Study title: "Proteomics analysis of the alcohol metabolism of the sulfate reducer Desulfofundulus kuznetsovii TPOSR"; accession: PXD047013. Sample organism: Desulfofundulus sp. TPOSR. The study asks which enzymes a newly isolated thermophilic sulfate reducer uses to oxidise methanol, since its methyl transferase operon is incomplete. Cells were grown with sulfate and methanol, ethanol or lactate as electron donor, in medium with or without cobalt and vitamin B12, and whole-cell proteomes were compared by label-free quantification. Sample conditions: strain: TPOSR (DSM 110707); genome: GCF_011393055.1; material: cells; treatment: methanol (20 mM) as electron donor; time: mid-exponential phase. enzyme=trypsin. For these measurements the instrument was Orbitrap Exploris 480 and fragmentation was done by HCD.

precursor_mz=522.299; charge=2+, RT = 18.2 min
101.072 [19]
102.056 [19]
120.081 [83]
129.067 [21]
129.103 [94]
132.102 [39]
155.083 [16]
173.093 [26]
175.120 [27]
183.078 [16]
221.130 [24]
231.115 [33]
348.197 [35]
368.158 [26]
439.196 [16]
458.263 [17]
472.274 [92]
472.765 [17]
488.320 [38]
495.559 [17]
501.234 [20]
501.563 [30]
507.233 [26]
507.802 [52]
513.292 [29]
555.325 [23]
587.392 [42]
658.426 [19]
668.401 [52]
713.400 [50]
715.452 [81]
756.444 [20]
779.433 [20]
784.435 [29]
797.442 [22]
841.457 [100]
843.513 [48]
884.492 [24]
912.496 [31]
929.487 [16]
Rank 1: RVEAVTGAGAL
Confidence: confident
Elemental formula: C44H78N14O15 | Calculated mass: 1042.5771 Da | Intensity explained: 27% | Observed mass: 1042.583 Da | Specificity: one end was not made by the enzyme
Matched peaks:
101.072 [19] = ?
102.056 [19] = immonium E
120.081 [83] = ?
129.067 [21] = ?
129.103 [94] = ?
132.102 [39] = y1
155.083 [16] = ?
173.093 [26] = ?
175.120 [27] = ?
183.078 [16] = ?
221.130 [24] = ?
231.115 [33] = ?
348.197 [35] = b7-H2O^2+
368.158 [26] = ?
439.196 [16] = ?
458.263 [17] = ?
472.274 [92] = ?
472.765 [17] = ?
488.320 [38] = ?
495.559 [17] = ?
501.234 [20] = ?
501.563 [30] = ?
507.233 [26] = ?
507.802 [52] = ?
513.292 [29] = precursor-H2O^2+
555.325 [23] = b5
587.392 [42] = ?
658.426 [19] = ?
668.401 [52] = ?
713.400 [50] = b7
715.452 [81] = ?
756.444 [20] = a8
779.433 [20] = ?
784.435 [29] = b8
797.442 [22] = ?
841.457 [100] = b9
843.513 [48] = ?
884.492 [24] = ?
912.496 [31] = b10
929.487 [16] = ?